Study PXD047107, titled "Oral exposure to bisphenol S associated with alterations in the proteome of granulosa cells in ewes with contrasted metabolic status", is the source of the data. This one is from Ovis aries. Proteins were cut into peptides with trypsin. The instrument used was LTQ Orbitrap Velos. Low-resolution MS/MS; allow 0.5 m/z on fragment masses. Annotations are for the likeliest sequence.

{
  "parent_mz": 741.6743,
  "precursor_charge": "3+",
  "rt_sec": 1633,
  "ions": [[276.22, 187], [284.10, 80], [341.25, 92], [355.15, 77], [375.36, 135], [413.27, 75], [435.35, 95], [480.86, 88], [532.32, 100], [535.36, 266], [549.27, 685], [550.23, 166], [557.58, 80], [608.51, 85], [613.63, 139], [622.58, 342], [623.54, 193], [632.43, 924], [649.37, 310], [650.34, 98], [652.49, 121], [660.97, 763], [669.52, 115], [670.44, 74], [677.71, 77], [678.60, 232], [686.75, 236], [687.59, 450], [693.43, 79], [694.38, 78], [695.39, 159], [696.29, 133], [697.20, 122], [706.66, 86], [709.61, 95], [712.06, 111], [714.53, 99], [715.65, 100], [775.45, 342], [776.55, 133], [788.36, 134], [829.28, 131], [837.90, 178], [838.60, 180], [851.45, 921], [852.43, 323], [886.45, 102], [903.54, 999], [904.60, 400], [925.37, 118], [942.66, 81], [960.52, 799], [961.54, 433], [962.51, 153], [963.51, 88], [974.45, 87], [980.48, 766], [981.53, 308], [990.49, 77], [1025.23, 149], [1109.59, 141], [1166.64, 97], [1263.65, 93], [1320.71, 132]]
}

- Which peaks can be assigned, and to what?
  276.22 [y2] | 375.36 [y3] | 535.36 [y4] | 649.37 [y5] | 851.45 [y7] | 980.48 [y8] | 1109.59 [y9] | 1166.64 [y10] | 1263.65 [y11] | 632.43 [y11++] | 1320.71 [y12] | 660.97 [y12++] | 837.90 [y15++] | 435.35 [b4] | 549.27 [b5] | 775.45 [b7] | 903.54 [b8] | 960.52 [b9] | 480.86 [b9++] | 622.58 [b12++] | 686.75 [b13++] | 925.37 [b17++] | 974.45 [b18++] | 1025.23 [b19++] | 532.32 [b5-NH3] | 550.23 [b5 iso1] | 650.34 [y5 iso1] | 776.55 [b7 iso1] | 852.43 [y7 iso1] | 904.60 [b8 iso1] | 961.54 [b9 iso1] | 981.53 [y8 iso1]

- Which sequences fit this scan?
  ILHANPEQGPGEEDSNC(cam)VTR
Confidence in the match: near certain

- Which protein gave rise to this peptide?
  Ceruloplasmin (CP, Q9XT27), residues 158 to 177 (other genes whose proteins hold it: 1).

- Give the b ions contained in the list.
  b4, b5, b7, b8, b9, b12, b13, b17, b18 and b19.

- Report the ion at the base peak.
  For m/z 903.54, the assignment is b8: the first 8 residues (ILHANPEQ), charge 1+.